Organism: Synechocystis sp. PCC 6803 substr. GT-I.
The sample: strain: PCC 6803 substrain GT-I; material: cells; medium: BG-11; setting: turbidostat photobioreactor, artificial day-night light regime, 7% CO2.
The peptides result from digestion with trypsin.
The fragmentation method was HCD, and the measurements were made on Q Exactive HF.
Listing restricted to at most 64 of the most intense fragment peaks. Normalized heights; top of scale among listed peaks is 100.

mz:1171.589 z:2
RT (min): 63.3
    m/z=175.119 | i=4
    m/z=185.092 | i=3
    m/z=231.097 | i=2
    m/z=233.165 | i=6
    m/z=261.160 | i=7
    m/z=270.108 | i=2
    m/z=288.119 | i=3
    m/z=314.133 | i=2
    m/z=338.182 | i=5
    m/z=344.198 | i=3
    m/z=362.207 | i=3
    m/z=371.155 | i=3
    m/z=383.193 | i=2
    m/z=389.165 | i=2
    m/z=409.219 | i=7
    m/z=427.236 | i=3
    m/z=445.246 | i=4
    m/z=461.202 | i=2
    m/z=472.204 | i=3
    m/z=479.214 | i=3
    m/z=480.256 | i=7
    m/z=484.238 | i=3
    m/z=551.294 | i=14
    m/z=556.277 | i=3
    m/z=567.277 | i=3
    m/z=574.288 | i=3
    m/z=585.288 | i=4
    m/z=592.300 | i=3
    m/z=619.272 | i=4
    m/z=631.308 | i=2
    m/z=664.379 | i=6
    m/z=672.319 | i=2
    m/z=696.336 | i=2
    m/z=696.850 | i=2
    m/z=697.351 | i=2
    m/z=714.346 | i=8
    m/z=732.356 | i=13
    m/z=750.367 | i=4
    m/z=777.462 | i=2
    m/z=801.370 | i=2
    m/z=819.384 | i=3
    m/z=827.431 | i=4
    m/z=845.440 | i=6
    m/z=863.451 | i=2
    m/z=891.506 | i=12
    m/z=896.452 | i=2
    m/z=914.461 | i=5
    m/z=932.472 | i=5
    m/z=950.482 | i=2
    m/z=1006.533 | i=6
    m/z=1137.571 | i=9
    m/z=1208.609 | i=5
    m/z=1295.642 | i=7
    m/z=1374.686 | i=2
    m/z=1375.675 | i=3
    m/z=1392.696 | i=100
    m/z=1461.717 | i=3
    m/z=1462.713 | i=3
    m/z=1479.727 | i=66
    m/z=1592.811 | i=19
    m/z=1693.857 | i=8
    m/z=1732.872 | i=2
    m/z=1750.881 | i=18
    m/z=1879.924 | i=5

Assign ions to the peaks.
y1 +R (175.119), y2 +Y (338.182), y3 +A (409.219), y4 +A (480.256), y5 +A (551.294), y6 +I (664.379), y7 +L (777.462), y8 +N (891.506), y9 +D (1006.533), y10 +M (1137.571), y11 +A (1208.609), y12 +S (1295.642), y13 +P (1392.696), y13++ (696.850), y14 +S (1479.727), y15 +L (1592.811), y16 +T (1693.857), y17 +G (1750.881), y18 +E (1879.924), b2 +IF (261.160), b3 +T (362.207), b5 +TE (592.300), b7 +GT (750.367), b8 +L (863.451), b9 +S (950.482), y13-H2O (1374.686), y13-NH3 (1375.675), y14-H2O (1461.717), y17-H2O (1732.872), b3-H2O (344.198), b4-H2O (445.246), b5-H2O (574.288), b6-H2O (631.308), b7-H2O (732.356), b8-H2O (845.440), b9-H2O (932.472), a2 (233.165), int(SP) (185.092), int(TE) (231.097), int(TEG-H2O) (270.108), int(TEG) (288.119), int(TTEG) (389.165), int(FTTE) (479.214), y13++ isotope (697.351), y14-H2O isotope (1462.713)

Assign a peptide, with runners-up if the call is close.
* IFTTEGTLSPSAMDNLIAAAYR	0.99

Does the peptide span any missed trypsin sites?
No missed cleavages.

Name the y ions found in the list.
y1, y2, y3, y4, y5, y6, y7, y8, y9, y10, y11, y12, y13, y14, y15, y16, y17 and y18.